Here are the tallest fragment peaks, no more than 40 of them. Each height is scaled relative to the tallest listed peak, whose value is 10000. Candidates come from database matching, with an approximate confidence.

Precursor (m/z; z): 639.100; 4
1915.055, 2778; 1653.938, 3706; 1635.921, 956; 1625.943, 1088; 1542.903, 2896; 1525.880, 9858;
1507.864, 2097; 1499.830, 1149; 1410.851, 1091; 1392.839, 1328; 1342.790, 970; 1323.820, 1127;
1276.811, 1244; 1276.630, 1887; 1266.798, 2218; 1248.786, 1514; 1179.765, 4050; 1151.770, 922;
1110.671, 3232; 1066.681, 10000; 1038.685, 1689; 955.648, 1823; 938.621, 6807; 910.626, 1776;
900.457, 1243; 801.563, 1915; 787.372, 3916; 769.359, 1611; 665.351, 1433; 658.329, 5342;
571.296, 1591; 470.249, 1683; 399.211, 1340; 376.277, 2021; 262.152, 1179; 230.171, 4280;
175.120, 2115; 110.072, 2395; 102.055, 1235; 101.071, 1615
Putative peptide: (tmt)-TK(tmt)LHQLSGSDQLESTAHSR - high, 99%
Molecular formula: C102[13C]8H183N31[15N]2O36; Protein: C-Jun-amino-terminal kinase-interacting protein 4 (SPAG9, O60271); Protein's organism: Homo sapiens; Observed mass: 2552.371 Da; Residues whose order the peaks leave open: T1-L3
Annotation:
101.071 immonium Q
102.055 immonium E
110.072 immonium H
175.120 y1
230.171 whole tag
262.152 y2
399.211 y3
470.249 y4
571.296 y5
658.329 y6
769.359 y7-H2O
787.372 y7
801.563 b3
900.457 y8
910.626 a4
938.621 b4
1038.685 a5
1066.681 b5
1151.770 a6
1179.765 b6
1248.786 b7-H2O
1266.798 b7
1323.820 b8
1392.839 b9-H2O
1410.851 b9
1507.864 b10-H2O
1525.880 b10
1625.943 a11
1635.921 b11-H2O
1653.938 b11

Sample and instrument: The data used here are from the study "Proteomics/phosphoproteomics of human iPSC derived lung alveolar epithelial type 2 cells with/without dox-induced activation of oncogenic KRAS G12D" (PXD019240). The specimen is from Homo sapiens. Sample details: strain: iPSC line with NKX2-1 GFP and SFTPC tdTomato reporters; material: iPSC-derived alveolar epithelial type 2 cells; genotype: doxycycline-inducible KRAS G12D in AAVS1; extract: whole proteome; tmt mix: doxycycline vs vehicle. The sample was digested using trypsin. For these measurements the instrument was Q Exactive HF-X. Processing: isotope clusters collapsed and converted to charge 1; other peaks left as measured.